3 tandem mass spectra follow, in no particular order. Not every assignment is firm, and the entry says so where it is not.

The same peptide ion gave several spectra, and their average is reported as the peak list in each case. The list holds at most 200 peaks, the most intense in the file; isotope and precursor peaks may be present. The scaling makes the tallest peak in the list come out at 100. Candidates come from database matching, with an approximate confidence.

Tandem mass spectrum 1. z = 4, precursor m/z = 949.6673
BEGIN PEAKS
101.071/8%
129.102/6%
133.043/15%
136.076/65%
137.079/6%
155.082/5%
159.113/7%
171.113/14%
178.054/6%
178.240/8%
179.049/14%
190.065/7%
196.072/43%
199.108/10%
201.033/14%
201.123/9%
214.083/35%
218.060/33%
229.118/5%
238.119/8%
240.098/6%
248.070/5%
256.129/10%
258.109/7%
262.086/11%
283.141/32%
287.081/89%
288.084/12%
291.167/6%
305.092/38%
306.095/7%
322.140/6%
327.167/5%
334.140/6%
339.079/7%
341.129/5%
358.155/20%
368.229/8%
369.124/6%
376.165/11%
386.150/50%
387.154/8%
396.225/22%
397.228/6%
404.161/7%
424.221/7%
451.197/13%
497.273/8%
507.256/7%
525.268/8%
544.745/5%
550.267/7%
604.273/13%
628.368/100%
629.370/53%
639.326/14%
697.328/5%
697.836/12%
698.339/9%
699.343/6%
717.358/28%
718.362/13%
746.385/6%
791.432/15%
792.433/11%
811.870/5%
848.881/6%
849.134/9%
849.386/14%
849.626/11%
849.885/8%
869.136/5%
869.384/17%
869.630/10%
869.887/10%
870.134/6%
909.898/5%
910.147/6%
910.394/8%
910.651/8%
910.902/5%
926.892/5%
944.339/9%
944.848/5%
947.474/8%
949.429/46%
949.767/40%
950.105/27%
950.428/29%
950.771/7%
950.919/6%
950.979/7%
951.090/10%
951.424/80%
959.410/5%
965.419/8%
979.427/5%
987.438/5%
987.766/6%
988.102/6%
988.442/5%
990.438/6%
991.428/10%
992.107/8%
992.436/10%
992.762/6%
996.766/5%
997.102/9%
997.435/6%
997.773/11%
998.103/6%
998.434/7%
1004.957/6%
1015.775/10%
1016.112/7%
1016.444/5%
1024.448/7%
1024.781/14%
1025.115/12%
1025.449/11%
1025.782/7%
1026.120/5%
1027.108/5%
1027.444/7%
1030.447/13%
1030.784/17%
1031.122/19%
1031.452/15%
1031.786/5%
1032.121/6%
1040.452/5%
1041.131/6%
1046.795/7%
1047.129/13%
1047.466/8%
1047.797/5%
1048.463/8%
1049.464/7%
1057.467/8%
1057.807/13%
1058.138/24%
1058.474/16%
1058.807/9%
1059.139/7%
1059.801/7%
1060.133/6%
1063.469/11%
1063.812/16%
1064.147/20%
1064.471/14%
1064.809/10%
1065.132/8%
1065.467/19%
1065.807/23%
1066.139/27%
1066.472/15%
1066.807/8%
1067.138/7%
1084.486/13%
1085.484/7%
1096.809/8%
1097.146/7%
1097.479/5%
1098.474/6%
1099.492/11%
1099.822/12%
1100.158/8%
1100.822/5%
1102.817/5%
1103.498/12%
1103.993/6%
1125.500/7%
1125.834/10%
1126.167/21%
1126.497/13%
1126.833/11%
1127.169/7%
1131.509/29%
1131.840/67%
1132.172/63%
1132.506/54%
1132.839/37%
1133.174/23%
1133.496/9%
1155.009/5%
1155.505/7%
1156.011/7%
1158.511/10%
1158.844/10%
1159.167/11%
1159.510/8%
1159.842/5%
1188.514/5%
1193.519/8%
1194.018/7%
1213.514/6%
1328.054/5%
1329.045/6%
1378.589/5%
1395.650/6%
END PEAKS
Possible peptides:
1) GC[Carbamidomethyl]SVPTGPATTIC[Carbamidomethyl]SSDKSC[Carbamidomethyl]RC[Carbamidomethyl]GVC[Carbamidomethyl]LPSTC[Carbamidomethyl]PHTVW | 60%
Assignments:
133.04  immonium C(cam)
190.07  a2
218.06  b2
238.12  PTG-H2O internal
256.13  PTG internal
287.08  b3-H2O
288.08  b3-H2O iso1
305.09  b3
306.10  b3 iso1
327.17  TGPA internal
376.17  a4
386.15  b4-H2O
387.15  b4-H2O iso1
404.16  b4
424.22  PTGPA internal
525.27  PTGPAT internal
639.33  y5
910.39  b10-H2O
987.44  y8
988.44  y8 iso1
990.44  y25(3+)
1030.45  y17-NH3(2+)
1065.47  y28(3+)
1065.81  y28(3+) iso1
1066.14  y28(3+) iso2
1066.47  y28(3+) iso3
1084.49  y9
1085.48  y9 iso1
1131.51  y30(3+)
1131.84  y30(3+) iso1
1132.17  y30(3+) iso2
1132.51  y30(3+) iso3
1193.52  y32(3+)

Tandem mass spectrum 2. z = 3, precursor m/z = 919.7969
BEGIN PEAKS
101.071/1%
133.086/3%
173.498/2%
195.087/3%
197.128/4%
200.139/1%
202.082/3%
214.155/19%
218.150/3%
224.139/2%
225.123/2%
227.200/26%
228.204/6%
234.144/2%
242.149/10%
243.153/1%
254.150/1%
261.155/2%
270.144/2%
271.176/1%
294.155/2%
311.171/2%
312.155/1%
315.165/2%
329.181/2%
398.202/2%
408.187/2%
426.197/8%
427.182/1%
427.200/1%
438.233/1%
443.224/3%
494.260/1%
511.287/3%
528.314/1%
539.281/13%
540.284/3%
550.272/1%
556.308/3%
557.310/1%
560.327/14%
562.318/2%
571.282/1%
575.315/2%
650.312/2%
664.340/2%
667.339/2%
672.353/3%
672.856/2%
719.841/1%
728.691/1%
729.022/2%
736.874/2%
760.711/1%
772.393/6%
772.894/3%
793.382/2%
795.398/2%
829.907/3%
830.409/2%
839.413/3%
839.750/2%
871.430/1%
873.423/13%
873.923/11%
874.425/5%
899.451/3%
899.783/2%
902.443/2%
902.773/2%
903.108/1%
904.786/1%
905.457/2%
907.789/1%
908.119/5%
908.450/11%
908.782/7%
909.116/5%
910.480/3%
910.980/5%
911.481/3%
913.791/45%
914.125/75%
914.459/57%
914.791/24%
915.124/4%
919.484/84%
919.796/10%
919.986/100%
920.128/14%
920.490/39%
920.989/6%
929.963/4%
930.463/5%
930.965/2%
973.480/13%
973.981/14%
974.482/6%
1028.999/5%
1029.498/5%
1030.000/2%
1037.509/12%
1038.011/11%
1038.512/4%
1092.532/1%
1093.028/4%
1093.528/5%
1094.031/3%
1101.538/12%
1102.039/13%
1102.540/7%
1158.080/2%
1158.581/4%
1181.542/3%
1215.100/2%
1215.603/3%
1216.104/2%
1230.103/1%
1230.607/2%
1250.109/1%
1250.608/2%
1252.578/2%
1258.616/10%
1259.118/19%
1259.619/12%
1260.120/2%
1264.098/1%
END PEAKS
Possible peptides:
1) QISNLQQSISDAEQRGENALKDAKN | 99%
Chemical formula: C112H189N37O44
Cleavages seen: 14 of 24
Species: Homo sapiens
Assignments:
101.07  a1
200.14  AK internal
202.08  SN internal
214.16  a2
224.14  b2-H2O
225.12  b2-NH3
242.15  b2
243.15  b2 iso1
261.16  y2
311.17  b3-H2O
312.16  b3-NH3
315.17  y3-NH3
329.18  b3
426.20  b4-NH3
427.20  b4-NH3 iso1
443.22  b4
528.31  a5
539.28  b5-NH3
540.28  b5-NH3 iso1
556.31  b5
557.31  b5 iso1
575.32  y5
667.34  b6-NH3
672.35  y12(2+)
672.86  y12(2+) iso1
736.87  y13(2+)
772.39  y14(2+)
772.89  y14(2+) iso1
795.40  b7-NH3
829.91  y15(2+)
830.41  y15(2+) iso1
839.41  y23(3+)
839.75  y23(3+) iso1
873.42  y16(2+)
873.92  y16(2+) iso1
874.43  y16(2+) iso2
899.45  b8
913.79  precursor-H2O(3+)
914.13  precursor-H2O(3+) iso1
914.46  precursor-H2O(3+) iso2
914.79  precursor-H2O(3+) iso3
919.80  precursor(3+)
920.13  precursor(3+) iso1
929.96  y17(2+)
930.46  y17(2+) iso1
930.97  y17(2+) iso2
973.48  y18(2+)
973.98  y18(2+) iso1
974.48  y18(2+) iso2
1029.00  y19-NH3(2+)
1029.50  y19-NH3(2+) iso1
1030.00  y19-NH3(2+) iso2
1037.51  y19(2+)
1038.01  y19(2+) iso1
1038.51  y19(2+) iso2
1092.53  y20-H2O(2+)
1093.03  y20-NH3(2+)
1093.53  y20-NH3(2+) iso1
1094.03  y20-NH3(2+) iso2
1101.54  y20(2+)
1102.04  y20(2+) iso1
1102.54  y20(2+) iso2
1158.08  y21(2+)
1158.58  y21(2+) iso1
1215.10  y22(2+)
1215.60  y22(2+) iso1
1216.10  y22(2+) iso2
1250.11  y23-NH3(2+)
1250.61  y23-NH3(2+) iso1
1258.62  y23(2+)
1259.12  y23(2+) iso1
1259.62  y23(2+) iso2
1260.12  y23(2+) iso3

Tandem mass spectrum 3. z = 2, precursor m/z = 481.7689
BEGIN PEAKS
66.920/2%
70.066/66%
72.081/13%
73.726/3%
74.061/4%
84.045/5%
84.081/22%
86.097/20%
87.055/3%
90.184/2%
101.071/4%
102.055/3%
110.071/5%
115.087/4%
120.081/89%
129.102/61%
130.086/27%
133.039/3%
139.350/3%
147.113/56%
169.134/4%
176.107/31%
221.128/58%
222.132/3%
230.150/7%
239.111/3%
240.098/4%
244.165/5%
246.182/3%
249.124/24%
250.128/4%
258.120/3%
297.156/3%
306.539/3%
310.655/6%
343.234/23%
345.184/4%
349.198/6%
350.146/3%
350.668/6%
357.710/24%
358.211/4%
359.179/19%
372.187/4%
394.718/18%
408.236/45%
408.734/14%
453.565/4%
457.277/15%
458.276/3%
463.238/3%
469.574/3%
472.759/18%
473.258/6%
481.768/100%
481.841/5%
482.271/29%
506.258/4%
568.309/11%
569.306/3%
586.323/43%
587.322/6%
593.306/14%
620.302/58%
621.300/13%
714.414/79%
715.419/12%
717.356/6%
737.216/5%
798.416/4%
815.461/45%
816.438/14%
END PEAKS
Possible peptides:
1) FTKENPVK | 99%
Chemical formula: C44H71N11O13
Cleavages seen: 7 of 7
Species: Homo sapiens
Assignments:
70.07  immonium P
72.08  immonium V
74.06  immonium T
84.05  immonium E-H2O
84.08  immonium K-NH3
87.06  immonium N
102.06  immonium E
120.08  immonium F
129.10  y1-H2O
130.09  y1-NH3
147.11  y1
221.13  a2
222.13  a2 iso1
230.15  TK internal
246.18  y2
249.12  b2
250.13  b2 iso1
310.66  b5(2+)
343.23  y3
349.20  y6-NH3(2+)
350.67  b6-NH3(2+)
357.71  y6(2+)
358.21  y6(2+) iso1
359.18  b6(2+)
372.19  KEN internal
408.24  y7(2+)
408.73  y7(2+) iso1
457.28  y4
458.28  y4 iso1
472.76  precursor-H2O(2+)
473.26  precursor-H2O(2+) iso1
481.77  precursor(2+)
482.27  precursor(2+) iso1
506.26  b4
568.31  y5-H2O
569.31  y5-H2O iso1
586.32  y5
587.32  y5 iso1
620.30  b5
621.30  b5 iso1
714.41  y6
715.42  y6 iso1
717.36  b6
798.42  b7-H2O
815.46  y7

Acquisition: The sample was prepared from Homo sapiens. Spectra were acquired by HCD fragmentation.